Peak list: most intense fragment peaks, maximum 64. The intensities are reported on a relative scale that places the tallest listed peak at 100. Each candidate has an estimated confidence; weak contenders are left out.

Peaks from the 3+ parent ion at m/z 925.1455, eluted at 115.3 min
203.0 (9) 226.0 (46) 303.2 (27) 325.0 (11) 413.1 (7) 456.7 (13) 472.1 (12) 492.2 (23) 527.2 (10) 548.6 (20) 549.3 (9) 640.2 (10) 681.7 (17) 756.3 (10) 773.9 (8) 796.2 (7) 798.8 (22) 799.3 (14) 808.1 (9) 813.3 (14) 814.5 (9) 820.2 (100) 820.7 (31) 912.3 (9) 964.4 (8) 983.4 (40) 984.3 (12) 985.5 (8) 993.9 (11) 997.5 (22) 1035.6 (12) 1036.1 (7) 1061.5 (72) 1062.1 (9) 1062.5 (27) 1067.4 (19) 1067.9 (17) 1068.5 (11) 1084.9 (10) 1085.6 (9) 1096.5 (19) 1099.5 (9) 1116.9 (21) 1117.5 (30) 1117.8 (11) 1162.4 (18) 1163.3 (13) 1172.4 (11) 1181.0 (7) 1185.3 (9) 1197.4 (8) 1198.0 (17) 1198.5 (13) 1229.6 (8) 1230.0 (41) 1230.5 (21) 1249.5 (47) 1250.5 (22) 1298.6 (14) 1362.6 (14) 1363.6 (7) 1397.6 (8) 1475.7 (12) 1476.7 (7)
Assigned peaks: y2 +RK = 303.2 | y8 = 964.4 | y9 +P = 1061.5 | y10 +T = 1162.4 | y11 +S = 1249.5 | y12 +I = 1362.6 | y13 +I = 1475.7 | y14^2+ +A = 773.9 | y19^2+ = 993.9 | y20^2+ +M(ox) = 1067.4 | y21^2+ +V = 1117.5 | y22^2+ +Q = 1181.0 | y23^2+ +P = 1230.0 | y23^3+ = 820.2 | b2 +SD = 203.0 | b4 +IP = 413.1 | b6 +QV = 640.2 | b13 = 1298.6 | y10 isotope = 1163.3 | y11 isotope = 1250.5 | y12 isotope = 1363.6 | y13 isotope = 1476.7
Rank 1: SDIPQVM(ox)NGLGVAIISTPQGLM(ox)TDRK
Conf.: 0.99
Molecular formula: C117H201N33O40S2
Calculated monoisotopic mass: 2772.4150 Da
Bonds covered: 14 of 25
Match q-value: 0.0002
Source protein: Small ribosomal subunit protein uS8 (rpsH, Q0K633)
Species: Cupriavidus necator
Order not fixed by the main ion series: S1-D2, N8-V12, Q19-D24, R25-K26

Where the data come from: The biological material was derived from Cupriavidus necator H16. Experimental condition: strain: H16 (ATCC 17699); material: cell pellet; medium: defined minimal medium DSM 55 modified. Digestion of the proteins employed trypsin. The data come from Orbitrap Fusion Lumos. Fragment tolerance: 0.5 m/z.